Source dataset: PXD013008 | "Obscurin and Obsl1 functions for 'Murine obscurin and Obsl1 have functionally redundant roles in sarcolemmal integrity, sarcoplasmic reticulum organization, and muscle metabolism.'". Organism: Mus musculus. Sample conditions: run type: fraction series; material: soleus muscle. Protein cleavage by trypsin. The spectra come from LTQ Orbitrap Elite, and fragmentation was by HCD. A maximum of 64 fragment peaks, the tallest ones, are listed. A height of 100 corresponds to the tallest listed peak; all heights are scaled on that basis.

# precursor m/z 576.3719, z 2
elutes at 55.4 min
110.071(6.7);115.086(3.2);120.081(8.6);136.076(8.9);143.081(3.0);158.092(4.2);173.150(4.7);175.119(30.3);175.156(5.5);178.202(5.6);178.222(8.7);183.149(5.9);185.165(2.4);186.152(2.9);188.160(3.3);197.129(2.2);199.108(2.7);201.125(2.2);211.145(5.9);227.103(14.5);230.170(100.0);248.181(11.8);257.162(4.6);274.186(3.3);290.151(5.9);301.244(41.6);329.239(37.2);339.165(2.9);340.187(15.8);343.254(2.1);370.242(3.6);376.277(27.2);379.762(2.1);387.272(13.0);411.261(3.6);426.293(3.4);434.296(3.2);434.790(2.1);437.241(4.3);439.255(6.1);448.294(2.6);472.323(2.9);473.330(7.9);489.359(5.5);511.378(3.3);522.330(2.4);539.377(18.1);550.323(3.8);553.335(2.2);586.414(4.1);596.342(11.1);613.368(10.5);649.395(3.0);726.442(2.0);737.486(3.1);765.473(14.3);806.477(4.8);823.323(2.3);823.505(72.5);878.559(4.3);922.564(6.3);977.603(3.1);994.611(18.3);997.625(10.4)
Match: [+229.1629]-VPLPELVR
Confidence: confident
Formula: C51[13C]4H95N12[15N]O13
Calculated mass: 1150.7277 Da
Precursor mass error: +1.4 ppm
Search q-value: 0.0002
Organism: Mus musculus
Observed mass: 1150.729 Da
Stretches of unproven order: P4-E5
Marked peaks:
- y1-NH3, 158.092
- y1, 175.119
- int PL-CO, 183.149
- int PE-CO, 199.108
- int PL, 211.145
- int PE, 227.103
- tag ion, 230.170
- y2-NH3, 257.162
- y2, 274.186
- a1, 301.244
- b1, 329.239
- int LPE, 340.187
- y3-NH3, 370.242
- y3, 387.272
- b2, 426.293
- int PLPE, 437.241
- int PELV, 439.255
- a3, 511.378
- b3, 539.377
- int PLPEL, 550.323
- y5-NH3, 596.342
- y5, 613.368
- int PLPELV, 649.395
- b5, 765.473
- y7-NH3, 806.477
- y7, 823.505
- b6, 878.559